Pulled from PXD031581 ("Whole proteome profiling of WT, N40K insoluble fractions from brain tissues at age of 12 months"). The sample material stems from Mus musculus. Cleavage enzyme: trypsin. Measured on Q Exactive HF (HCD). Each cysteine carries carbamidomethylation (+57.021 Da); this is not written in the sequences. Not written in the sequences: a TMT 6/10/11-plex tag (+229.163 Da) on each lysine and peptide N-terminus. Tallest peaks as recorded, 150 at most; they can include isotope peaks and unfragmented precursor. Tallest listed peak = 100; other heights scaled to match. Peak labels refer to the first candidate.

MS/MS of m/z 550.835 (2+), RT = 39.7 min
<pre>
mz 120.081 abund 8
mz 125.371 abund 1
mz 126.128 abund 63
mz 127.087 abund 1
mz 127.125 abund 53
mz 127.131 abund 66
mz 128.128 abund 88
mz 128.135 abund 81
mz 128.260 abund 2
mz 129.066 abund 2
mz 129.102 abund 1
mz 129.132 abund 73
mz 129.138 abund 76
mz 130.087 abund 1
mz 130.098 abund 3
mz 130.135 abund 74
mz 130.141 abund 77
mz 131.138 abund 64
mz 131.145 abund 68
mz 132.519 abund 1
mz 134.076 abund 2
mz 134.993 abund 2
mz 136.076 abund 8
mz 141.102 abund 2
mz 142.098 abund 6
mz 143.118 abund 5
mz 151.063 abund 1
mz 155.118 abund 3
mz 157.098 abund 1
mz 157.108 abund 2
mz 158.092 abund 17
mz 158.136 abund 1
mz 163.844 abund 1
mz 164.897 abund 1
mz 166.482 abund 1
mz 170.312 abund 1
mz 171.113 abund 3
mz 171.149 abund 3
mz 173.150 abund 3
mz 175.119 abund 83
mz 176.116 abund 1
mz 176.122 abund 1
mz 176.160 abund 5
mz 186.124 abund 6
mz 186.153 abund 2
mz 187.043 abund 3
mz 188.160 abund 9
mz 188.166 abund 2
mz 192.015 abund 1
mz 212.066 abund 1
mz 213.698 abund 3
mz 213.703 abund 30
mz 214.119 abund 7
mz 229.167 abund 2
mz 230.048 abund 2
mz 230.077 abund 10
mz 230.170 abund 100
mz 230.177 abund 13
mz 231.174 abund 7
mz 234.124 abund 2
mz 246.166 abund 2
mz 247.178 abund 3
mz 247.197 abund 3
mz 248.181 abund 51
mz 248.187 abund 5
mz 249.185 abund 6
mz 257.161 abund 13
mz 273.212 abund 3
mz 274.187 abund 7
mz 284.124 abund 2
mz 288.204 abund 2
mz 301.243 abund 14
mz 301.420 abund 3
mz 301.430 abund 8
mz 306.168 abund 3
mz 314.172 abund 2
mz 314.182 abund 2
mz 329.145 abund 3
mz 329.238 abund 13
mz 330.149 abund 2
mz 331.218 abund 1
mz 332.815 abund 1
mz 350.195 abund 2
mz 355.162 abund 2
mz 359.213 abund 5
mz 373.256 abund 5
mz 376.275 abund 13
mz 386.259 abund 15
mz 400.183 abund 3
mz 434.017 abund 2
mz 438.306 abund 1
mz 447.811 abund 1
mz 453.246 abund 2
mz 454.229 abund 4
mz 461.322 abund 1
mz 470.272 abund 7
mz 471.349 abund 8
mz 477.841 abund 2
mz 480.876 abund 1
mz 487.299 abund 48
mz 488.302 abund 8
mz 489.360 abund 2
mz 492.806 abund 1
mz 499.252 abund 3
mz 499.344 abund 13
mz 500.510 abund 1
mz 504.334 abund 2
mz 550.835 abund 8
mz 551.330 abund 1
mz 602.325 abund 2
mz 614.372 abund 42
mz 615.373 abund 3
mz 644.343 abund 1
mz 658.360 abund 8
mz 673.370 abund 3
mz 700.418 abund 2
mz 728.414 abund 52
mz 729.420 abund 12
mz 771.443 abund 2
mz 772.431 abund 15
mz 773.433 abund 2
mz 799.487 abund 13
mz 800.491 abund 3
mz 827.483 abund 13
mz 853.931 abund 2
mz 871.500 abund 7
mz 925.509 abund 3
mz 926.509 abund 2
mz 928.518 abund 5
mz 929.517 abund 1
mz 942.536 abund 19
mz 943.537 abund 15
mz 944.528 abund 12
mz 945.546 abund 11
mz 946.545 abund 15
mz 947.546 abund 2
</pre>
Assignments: 175.119 y1 +R, 274.187 y2 +V, 373.256 y3 +V, 487.299 y4 +N, 602.325 y5 +D, 772.431 y7 +GI, 329.238 b1 +V, 386.259 b2 +G, 499.344 b3 +I, 614.372 b4 +D, 728.414 b5 +N, 827.483 b6 +V, 157.108 y1-H2O, 158.092 y1-NH3, 257.161 y2-NH3, 470.272 y4-NH3, 301.243 a1, 471.349 a3, 700.418 a5, 799.487 a6, 550.835 precursor++, 143.118 GI-CO internal, 171.113 GI internal, 186.124 NV-CO internal, 214.119 NV internal, 230.077 DN internal, 329.145 DNV internal, 400.183 GIDN internal, 230.170 tag ion, 126.128 reporter ion, 127.125 reporter ion, 127.131 reporter ion, 128.128 reporter ion, 128.135 reporter ion, 129.132 reporter ion, 129.138 reporter ion, 130.135 reporter ion, 130.141 reporter ion, 131.138 reporter ion, 131.145 reporter ion, 176.122 y1 iso1, 231.174 tag ion iso1, 330.149 DNV internal iso1, 488.302 y4 iso1, 615.373 b4 iso1, 729.420 b5 iso1, 773.433 y7 iso1, 800.491 a6 iso1
What it could be: {"VGIDNVVR": "99%"}
Mods: only the fixed ones
Theoretical neutral mass: 1099.6552 Da
Share of listed intensity explained: 78%
Bond coverage: 7 of 7
From protein: Titin (Ttn, A2ASS6)
Residues: 20432-20439
Species: Mus musculus
Measured neutral mass: 1099.655 Da
Order not shown by the fragments: none